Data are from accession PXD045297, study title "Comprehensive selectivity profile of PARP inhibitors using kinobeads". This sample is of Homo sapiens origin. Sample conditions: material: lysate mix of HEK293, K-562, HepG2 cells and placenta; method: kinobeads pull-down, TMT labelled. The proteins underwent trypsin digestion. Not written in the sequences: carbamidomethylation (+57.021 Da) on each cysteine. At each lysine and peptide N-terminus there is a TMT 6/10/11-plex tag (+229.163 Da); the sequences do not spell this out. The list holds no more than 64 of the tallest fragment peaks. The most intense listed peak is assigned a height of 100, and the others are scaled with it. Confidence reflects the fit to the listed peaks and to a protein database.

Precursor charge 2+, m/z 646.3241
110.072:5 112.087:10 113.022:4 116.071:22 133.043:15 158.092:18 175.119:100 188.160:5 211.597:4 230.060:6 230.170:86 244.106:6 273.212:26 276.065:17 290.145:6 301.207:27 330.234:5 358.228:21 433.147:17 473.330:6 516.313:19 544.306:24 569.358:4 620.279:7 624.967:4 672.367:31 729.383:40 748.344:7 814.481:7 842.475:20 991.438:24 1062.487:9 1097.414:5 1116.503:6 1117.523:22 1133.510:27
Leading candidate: AGWQGLCDR
Chance of being right: 0.99
Modifications: only the fixed ones; Cleavages seen: 8 of 8; Protein's organism: Homo sapiens
Annotated peaks: 112.087 is Imm-R-17; 133.043 is Imm-C(cam); 158.092 is y1-17; 175.119 is y1; 230.170 is whole tag; 244.106 is internal GW; 273.212 is a1; 276.065 is internal CD; 290.145 is y2; 301.207 is b1; 330.234 is a2; 358.228 is b2; 433.147 is y3-17; 516.313 is a3; 544.306 is b3; 620.279 is y5; 672.367 is b4; 729.383 is b5; 748.344 is y6; 842.475 is b6; 991.438 is y8; 1117.523 is b8